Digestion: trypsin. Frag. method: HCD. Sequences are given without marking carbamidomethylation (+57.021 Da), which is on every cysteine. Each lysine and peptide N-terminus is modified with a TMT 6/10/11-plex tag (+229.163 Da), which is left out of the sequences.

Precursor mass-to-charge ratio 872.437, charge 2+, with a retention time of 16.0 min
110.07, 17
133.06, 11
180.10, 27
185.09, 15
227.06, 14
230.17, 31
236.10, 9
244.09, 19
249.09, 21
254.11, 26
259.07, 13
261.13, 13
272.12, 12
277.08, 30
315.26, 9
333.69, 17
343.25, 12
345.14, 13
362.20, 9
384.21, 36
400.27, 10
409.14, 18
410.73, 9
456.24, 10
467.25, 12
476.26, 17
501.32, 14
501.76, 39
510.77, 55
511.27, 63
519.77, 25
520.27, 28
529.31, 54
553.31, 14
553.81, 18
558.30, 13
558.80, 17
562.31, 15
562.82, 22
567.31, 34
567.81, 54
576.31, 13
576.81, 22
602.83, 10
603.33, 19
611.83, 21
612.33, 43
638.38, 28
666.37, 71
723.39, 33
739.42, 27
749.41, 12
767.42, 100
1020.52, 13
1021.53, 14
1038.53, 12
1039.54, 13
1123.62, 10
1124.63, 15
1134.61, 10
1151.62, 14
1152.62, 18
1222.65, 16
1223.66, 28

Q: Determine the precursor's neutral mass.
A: In daltons, 1742.859, from (m/z − 1.00728) × 2.

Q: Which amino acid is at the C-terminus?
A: Asparagine (N)

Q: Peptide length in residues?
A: 14 residues.

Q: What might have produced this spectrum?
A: IGEHTPSSLAIM[+15.9949]EN
Assignment confidence: confident, 99%

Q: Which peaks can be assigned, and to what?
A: b5 at 767.42; b4 at 666.37; b8-H2O++ M+1 at 511.27; b8-H2O++ at 510.77; b3 at 529.31; b9-H2O++ at 567.31; whole tag at 230.17; int(M[+15.9949]E) at 277.08; b8++ M+1 at 520.27; a4 at 638.38; a5 at 739.42; int(PSS-H2O) at 254.11; b8++ at 519.77; int(M[+15.9949]E-CO) at 249.09; b10++ at 611.83; y2-H2O at 244.09; b9 M+1 at 1152.62; y3 at 409.14; b7++ at 476.26; immonium H at 110.07; b10 at 1222.65; int(PS) at 185.09; b9 at 1151.62; a3 at 501.32; b8-H2O M+1 at 1021.53; b8 M+1 at 1039.54; int(IM[+15.9949]) at 261.13; int(M[+15.9949]E-H2O) at 259.07; y3-CH4SO at 345.14; b8-H2O at 1020.52; b9++ at 576.31; b1 at 343.25; int(PSS) at 272.12; b5-H2O at 749.41; b7-H2O++ at 467.25; b8 at 1038.53; y1 at 133.06; a9 at 1123.62; int(PSSLA) at 456.24; b10-H2O++ at 602.83; b2 at 400.27; a1 at 315.26

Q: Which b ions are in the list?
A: b1, b2, b3, b4, b5, b7, b8, b9 and b10.